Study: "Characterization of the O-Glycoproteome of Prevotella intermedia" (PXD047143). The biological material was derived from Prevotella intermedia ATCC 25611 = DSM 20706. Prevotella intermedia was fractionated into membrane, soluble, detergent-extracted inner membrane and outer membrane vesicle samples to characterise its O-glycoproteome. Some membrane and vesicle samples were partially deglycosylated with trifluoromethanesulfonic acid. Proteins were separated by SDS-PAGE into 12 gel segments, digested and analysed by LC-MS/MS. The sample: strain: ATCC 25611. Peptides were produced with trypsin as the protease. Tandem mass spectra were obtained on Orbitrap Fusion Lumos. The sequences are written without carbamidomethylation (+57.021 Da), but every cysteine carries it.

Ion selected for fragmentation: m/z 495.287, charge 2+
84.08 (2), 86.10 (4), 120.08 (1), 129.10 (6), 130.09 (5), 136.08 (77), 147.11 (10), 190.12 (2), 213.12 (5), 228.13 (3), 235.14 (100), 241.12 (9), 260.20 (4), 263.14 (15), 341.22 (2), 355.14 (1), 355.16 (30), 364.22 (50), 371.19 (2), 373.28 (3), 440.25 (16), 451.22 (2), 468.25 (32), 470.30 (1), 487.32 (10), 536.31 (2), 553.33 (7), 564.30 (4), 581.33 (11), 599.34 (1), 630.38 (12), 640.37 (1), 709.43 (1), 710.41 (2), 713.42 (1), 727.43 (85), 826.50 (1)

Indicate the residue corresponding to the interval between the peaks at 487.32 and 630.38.
The residue mass of glutamate (E) with methylation is 143.06, which matches the gap of 143.06.

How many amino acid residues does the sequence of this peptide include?
Length: 8 residues.

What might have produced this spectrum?
#1 YVPE[Methyl]NILK	strong, 90%

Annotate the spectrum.
147.11 is y1 | 260.20 is y2 | 373.28 is y3 | 487.32 is y4 | 630.38 is y5 | 727.43 is y6 | 364.22 is y6^2 | 826.50 is y7 | 263.14 is b2 | 129.10 is y1-H2O | 130.09 is y1-NH3 | 470.30 is y4-NH3 | 709.43 is y6-H2O | 710.41 is y6-NH3 | 235.14 is a2 | 213.12 is internal PE[Methyl]-CO | 228.13 is internal NI | 241.12 is internal PE[Methyl] | 341.22 is internal NIL | 355.16 is internal PE[Methyl]N | 371.19 is internal E[Methyl]NI | 468.25 is internal PE[Methyl]NI | 581.33 is internal PE[Methyl]NIL | 84.08 is imm. K-NH3 | 86.10 is imm. L/I | 136.08 is imm. Y